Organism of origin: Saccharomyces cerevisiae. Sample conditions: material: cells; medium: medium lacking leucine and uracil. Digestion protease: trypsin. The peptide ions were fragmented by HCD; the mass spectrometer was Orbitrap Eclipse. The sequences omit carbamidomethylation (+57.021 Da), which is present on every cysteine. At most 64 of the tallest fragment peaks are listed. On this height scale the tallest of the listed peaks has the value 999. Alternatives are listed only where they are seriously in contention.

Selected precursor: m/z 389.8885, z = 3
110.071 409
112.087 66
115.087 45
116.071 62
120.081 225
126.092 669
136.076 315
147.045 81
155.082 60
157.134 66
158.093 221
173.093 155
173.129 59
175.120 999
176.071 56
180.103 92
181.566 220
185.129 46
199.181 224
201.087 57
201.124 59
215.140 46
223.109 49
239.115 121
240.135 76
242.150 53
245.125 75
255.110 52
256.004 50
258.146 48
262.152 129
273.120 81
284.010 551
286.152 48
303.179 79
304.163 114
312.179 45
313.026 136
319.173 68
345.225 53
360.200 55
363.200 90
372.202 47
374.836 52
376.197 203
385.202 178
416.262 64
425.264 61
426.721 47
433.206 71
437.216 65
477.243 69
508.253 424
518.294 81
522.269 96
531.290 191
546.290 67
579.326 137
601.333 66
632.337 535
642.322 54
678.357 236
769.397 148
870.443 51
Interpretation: LIATHTNLER (99%)
PTMs: none; Theoretical neutral mass: 1166.6408 Da; Bonds covered: 6 of 9; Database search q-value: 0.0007; Source protein: Transcription regulatory protein SNF2 (SNF2, P22082); Measured neutral mass: 1166.644 Da
Annotated peaks: 175.120 -> y1, 632.337 -> y5, 110.071 -> Imm-H, 199.181 -> a2, 158.093 -> y1-NH3, 376.197 -> y6-H2O 2+, 531.290 -> y4, 385.202 -> y6 2+, 769.397 -> y6, 304.163 -> y2, 112.087 -> Imm-R-NH3, 870.443 -> y7, 286.152 -> y2-H2O, 426.721 -> y7-H2O 2+